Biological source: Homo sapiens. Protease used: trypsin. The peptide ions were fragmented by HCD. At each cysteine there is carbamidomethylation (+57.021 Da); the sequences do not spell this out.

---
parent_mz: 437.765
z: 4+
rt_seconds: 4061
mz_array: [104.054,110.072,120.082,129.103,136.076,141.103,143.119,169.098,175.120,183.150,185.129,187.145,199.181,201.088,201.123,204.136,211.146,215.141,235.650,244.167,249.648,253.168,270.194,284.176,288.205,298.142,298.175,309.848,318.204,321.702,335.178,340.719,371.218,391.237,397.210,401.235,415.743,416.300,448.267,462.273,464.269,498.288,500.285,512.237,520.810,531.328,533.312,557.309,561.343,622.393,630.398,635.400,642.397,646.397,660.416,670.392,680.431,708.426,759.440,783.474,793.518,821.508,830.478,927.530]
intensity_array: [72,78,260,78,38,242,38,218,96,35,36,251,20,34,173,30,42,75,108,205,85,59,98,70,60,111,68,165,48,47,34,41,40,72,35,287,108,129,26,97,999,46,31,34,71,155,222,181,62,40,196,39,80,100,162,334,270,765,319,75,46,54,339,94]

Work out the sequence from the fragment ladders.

The precursor ion at m/z 437.765 carries charge 4+, so its neutral mass is 1747.031 Da.

Take water plus a proton (19.018) as the start and read the y series from the C-terminus:
y1 175.120: +156.102 = R
y2 288.205: +113.085 = L/I
y3 416.300: +128.095 = K
y4 531.328: +115.028 = D
y5 630.398: +99.070 = V
y6 759.440: +129.042 = E
y7 830.478: +71.038 = A
y8 927.530: +97.052 = P
The last y ion falls 820.51 short of MH+, which corresponds to a gap of unknown composition

b ladder, starting at 1.007 for a proton, read from the N-terminus:
b2 270.194: +269.187 = a gap, perhaps L/I + R
b3 401.235: +131.041 = M
b4 498.288: +97.053 = P
b6 708.426: +210.138 = a gap, perhaps L/I + P
b7 821.508: +113.082 = L/I

Partial sequence: [gap 269.187]MP[gap 210.138]LPAEVDKLR. Leu and Ile weigh the same, so both are written L.

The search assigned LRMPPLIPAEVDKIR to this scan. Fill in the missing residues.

Gap 269.187 -> LR (269.185)
Gap 210.138 -> PL (210.137)
The whole peptide comes to 1747.018 Da, against 1747.031 measured.

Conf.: high, 99%
Annotated peaks:
imm. M	104.054
int(PA-CO)	141.103
int(PA)	169.098
y1	175.120
int(PL-CO)	183.150
int(AE)	201.088
b3^2	201.123
int(PL)	211.146
b4^2	249.648
b2-NH3	253.168
b2	270.194
y2	288.205
int(PAE)	298.142
b5^2	298.175
y8^3	309.848
y6-H2O^2	371.218
int(PAEV)	397.210
b3	401.235
y7^2	415.743
y3	416.300
y8^2	464.269
b4	498.288
int(PAEVD)	512.237
y9^2	520.810
y4	531.328
y5	630.398
a6	680.431
b6	708.426
y6	759.440
a7	793.518
b7	821.508
y7	830.478
y8	927.530